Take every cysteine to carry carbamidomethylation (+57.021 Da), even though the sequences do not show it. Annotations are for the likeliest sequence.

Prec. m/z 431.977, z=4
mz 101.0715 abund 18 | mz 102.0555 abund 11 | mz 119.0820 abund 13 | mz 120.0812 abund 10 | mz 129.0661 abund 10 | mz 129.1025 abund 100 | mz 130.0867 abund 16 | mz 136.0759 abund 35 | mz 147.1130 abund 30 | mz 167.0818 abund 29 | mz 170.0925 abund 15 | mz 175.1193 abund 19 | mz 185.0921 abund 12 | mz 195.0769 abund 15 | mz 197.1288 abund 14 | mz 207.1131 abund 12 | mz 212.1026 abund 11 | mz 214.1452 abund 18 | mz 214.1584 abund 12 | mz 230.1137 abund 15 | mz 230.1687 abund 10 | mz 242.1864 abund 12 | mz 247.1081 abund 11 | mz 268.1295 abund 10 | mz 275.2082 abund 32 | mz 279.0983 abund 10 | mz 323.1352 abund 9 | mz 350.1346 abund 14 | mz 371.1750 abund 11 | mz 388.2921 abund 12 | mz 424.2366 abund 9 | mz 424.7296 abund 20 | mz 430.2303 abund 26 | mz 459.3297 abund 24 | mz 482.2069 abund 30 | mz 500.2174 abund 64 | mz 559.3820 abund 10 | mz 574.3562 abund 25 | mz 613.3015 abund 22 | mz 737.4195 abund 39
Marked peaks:
- 147.1130: y1 +K
- 275.2082: y2 +K
- 388.2921: y3 +L
- 459.3297: y4 +A
- 230.1687: y4++
- 574.3562: y5 +D
- 737.4195: y6 +Y
- 129.1025: y1-H2O
- 130.0867: y1-NH3
- 424.2366: y7-H2O++
- 424.7296: y7-NH3++
- 371.1750: b3-H2O
- 500.2174: b4-H2O
- 613.3015: b5-H2O
- 102.0555: a1
- 212.1026: int. QT-H2O
- 230.1137: int. QT
- 242.1864: int. LK
- 279.0983: int. YD
- 350.1346: int. YDA
- 101.0715: imm. Q
- 136.0759: imm. Y
Peptide call: EMKELQTQYDALKK
Certainty: strong, 90%
Molecular formula: C75H125N19O25S
Calculated mass: 1723.8815 Da
Share of listed intensity explained: 66%
From protein: Unconventional myosin-XVIIIa (MYO18A, Q92614)
Protein's organism: Homo sapiens
Stretches of unproven order: E1-Q8

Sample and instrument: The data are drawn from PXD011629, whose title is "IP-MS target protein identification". Proteolysis: trypsin. Ions fragmented via HCD.